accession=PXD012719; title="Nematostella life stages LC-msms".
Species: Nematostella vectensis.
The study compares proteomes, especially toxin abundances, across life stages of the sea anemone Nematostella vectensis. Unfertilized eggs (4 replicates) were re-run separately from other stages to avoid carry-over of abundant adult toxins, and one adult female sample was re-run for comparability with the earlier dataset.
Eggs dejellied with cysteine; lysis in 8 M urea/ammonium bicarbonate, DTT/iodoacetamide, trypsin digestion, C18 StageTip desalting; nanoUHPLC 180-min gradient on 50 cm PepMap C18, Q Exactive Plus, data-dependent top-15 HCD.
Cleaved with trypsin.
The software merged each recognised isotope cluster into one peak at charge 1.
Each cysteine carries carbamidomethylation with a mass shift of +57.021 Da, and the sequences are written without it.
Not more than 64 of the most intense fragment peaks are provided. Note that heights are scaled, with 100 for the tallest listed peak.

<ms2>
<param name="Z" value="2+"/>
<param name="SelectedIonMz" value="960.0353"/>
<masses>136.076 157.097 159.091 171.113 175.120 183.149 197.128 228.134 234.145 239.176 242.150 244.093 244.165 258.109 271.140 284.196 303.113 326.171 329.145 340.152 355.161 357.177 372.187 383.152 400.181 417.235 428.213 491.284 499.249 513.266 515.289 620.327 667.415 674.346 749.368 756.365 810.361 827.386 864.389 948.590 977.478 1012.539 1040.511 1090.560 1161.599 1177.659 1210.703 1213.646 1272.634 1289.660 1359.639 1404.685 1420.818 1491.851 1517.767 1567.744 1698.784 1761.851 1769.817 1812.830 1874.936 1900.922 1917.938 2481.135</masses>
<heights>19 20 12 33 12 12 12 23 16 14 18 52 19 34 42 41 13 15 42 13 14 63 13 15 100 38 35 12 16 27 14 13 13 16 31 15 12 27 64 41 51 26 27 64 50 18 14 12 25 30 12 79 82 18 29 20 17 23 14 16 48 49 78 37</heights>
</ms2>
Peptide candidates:
1. ADAAVAPIDFPIAPAAAIPK: fairly high, 90%
Chemical formula: C90H143N21O25; Calculated monoisotopic mass: 1918.0564 Da; Precursor error: -0.2 ppm; Share of listed intensity explained: 16%; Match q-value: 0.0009; Protein's organism: Nematostella vectensis; Termini: one end was not made by the enzyme; Order not fixed by the main ion series: A1-A3, P7-F10, P11-A13, P14-I18, P19-K20
Fragment annotation:
| m/z | ion |
|---|---|
| 1420.818 | y14 |
| 329.145 | b4 |
| 948.590 | y10 |
| 428.213 | b5 |
| 258.109 | b3 |
| 244.165 | y2 |
| 1491.851 | y15 |
| 499.249 | b6 |
| 667.415 | y7 |